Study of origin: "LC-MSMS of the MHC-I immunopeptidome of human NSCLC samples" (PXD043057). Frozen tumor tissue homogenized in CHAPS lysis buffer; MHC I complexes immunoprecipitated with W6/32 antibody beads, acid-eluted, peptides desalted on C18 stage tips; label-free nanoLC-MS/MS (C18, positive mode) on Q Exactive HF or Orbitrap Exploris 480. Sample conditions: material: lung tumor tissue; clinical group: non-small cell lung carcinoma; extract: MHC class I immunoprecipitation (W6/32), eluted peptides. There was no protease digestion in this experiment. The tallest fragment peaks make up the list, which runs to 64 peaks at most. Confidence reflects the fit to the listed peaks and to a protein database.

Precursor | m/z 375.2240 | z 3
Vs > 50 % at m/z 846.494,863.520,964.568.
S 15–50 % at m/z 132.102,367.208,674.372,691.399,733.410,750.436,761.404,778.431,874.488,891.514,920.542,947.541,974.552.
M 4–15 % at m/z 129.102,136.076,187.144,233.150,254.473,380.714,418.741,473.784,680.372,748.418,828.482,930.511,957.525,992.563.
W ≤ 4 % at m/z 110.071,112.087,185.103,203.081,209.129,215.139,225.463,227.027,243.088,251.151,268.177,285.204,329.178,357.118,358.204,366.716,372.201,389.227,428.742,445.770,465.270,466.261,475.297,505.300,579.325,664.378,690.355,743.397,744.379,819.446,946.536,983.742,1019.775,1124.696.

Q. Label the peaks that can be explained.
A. 964.568 is a8+, 863.520 is a7+, 974.552 is b8-H2O+, 750.436 is a6+, 761.404 is b6-NH3+, 778.431 is b6+, 132.102 is y1+, 691.399 is b5+, 674.372 is b5-NH3+, 891.514 is b7+, 874.488 is b7-NH3+, 380.714 is b6-H2O++, 992.563 is b8+, 136.076 is immonium Y, 233.150 is y2+, 268.177 is b2-NH3+, 285.204 is b2+, 215.139 is y2-H2O+, 112.087 is immonium R-NH3

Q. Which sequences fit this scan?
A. KRYSRSLTI
Certainty: 99%